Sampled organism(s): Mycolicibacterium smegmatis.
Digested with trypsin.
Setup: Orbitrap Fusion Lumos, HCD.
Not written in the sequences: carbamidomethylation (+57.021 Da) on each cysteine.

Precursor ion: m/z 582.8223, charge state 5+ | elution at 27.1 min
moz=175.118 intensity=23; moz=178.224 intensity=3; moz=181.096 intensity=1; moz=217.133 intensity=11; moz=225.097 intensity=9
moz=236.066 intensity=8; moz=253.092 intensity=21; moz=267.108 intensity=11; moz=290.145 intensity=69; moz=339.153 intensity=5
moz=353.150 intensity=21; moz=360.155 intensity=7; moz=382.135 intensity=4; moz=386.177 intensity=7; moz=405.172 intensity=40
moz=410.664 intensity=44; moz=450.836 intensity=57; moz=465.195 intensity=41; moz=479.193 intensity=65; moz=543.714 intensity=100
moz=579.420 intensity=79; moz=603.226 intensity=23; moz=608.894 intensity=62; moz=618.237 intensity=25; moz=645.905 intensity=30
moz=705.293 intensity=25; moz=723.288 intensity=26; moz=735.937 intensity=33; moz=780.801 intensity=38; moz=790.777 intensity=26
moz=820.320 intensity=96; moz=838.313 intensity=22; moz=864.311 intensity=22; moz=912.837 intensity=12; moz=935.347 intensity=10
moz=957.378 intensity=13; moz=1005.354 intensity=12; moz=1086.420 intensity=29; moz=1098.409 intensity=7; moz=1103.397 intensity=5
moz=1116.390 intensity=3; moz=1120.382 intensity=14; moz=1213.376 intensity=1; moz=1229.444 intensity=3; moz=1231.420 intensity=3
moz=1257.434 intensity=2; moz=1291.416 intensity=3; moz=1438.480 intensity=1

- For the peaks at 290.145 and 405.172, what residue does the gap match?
  Subtraction gives 115.027, which matches the residue mass of aspartate (D) (115.027).

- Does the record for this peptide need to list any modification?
  Modifications to report: none.

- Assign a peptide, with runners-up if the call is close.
  * NRDDGFDHEPFDDDHYDDHYDDR (almost certain, 99%)

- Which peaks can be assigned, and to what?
  175.118: y1, 290.145: y2, 405.172: y3, 935.347: y7, 1098.409: y8, 618.237: y9²⁺, 450.836: y10³⁺, 790.777: y12²⁺, 864.311: y13²⁺, 912.837: y14²⁺, 608.894: y14³⁺, 386.177: b3, 705.293: b6, 353.150: b6²⁺, 820.320: b7, 410.664: b7²⁺, 957.378: b8, 479.193: b8²⁺, 1086.420: b9, 543.714: b9²⁺, 723.288: b12²⁺, 780.801: b13²⁺, 838.313: b14²⁺, 1103.397: b18²⁺, 735.937: b18³⁺, 579.420: precursor-NH3⁵⁺, 225.097: internal DH-CO, 253.092: internal DH, 267.108: internal HE, 360.155: internal PFD, 382.135: internal DHE

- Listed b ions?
  b3, b6, b7, b8, b9, b12, b13, b14 and b18.

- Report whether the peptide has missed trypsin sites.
  Yes, 1: after R2.

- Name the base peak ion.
  m/z 543.714, ion b9²⁺, the first 9 residues (NRDDGFDHE), charge 2+.